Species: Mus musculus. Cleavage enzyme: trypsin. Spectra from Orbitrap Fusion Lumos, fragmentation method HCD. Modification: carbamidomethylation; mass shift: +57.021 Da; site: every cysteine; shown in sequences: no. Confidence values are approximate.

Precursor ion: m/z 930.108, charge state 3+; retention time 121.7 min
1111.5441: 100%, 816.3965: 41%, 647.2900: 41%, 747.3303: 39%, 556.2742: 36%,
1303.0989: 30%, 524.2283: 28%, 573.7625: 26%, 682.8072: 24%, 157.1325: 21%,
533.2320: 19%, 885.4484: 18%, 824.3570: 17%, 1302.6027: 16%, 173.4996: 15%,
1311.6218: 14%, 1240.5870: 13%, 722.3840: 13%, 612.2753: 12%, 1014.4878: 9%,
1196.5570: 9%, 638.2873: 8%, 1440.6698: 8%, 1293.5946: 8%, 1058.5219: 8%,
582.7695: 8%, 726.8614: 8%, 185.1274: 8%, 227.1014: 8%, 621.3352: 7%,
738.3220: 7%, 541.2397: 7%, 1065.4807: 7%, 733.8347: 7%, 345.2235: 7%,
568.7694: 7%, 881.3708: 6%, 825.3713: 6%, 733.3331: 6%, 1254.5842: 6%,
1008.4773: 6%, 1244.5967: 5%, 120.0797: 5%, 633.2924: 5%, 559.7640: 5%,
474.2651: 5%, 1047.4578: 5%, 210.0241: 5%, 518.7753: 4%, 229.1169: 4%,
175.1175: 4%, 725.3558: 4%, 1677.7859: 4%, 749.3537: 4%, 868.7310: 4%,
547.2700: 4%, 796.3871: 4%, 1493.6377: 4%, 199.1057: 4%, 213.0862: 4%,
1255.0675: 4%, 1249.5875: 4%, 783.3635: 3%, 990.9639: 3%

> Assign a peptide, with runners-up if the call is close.
ALPN[Deamidated]GRDAPDGPSVEAEPEYTFEGLR 95%

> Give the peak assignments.
175.1175 y(1) | 345.2235 y(3) | 474.2651 y(4) | 621.3352 y(5) | 722.3840 y(6) | 885.4484 y(7) | 1014.4878 y(8) | 1111.5441 y(9) | 556.2742 y(9)²⁺ | 1240.5870 y(10) | 1311.6218 y(11) | 1440.6698 y(12) | 1196.5570 y(22)²⁺ | 1302.6027 y(24)²⁺ | 868.7310 y(24)³⁺ | 185.1274 b(2) | 725.3558 b(7) | 796.3871 b(8) | 1008.4773 b(10) | 1065.4807 b(11) | 1249.5875 b(13) | 1677.7859 b(17) | 547.2700 y(9)-H2O²⁺ | 612.2753 y(10)-NH3²⁺ | 1293.5946 y(11)-H2O | 157.1325 a(2) | 199.1057 int(EP-CO) | 213.0862 int(PN[Deamidated]) | 227.1014 int(EP) | 229.1169 int(VE) | 541.2397 int(PN[Deamidated]GRD) | 120.0797 imm. F | 1303.0989 y(24)²⁺ iso1